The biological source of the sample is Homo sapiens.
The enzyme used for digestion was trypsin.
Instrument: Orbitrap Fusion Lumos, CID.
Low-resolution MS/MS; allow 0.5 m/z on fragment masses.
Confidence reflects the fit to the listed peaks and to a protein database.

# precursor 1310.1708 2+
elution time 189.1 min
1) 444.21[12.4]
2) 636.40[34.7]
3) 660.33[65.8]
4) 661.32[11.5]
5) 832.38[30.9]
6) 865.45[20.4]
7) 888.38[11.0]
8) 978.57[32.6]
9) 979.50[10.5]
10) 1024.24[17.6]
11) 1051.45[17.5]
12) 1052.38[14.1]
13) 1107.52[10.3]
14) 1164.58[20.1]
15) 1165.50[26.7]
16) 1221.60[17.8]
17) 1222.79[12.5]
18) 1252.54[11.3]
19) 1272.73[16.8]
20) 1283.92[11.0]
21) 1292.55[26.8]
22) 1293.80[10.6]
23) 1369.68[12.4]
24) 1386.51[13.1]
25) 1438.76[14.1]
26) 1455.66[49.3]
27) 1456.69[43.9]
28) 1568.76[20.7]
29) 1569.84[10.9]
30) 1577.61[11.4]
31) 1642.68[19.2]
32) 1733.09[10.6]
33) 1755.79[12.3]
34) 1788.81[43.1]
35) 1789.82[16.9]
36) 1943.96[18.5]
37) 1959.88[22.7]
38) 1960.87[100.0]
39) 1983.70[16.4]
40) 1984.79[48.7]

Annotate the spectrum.
y3 +LFK[+229.1629] at 636.40; y5 +ND at 865.45; y6 +L at 978.57; y7 +E at 1107.52; y8 +N at 1221.60; y10 +SF at 1455.66; y11 +I at 1568.76; y13 +GY at 1788.81; y15 +GN at 1959.88; b2 +[+229.1629]-VD at 444.21; b4 +TD at 660.33; b7 +GNG at 888.38; b8 +Y at 1051.45; b9 +I at 1164.58; y10-NH3 at 1438.76; b4+i at 661.32; y6+i at 979.50; b8+i at 1052.38; y8+i at 1222.79; y10+i at 1456.69; y11+i at 1569.84; y13+i at 1789.82

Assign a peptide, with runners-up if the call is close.
1. [+229.1629]-VDTDGNGYISFNELNDLFK[+229.1629]: very strong

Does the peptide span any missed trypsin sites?
Missed cleavages: none.

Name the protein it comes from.
Plastin-2 (LCP1, P13796), residues 21 to 39.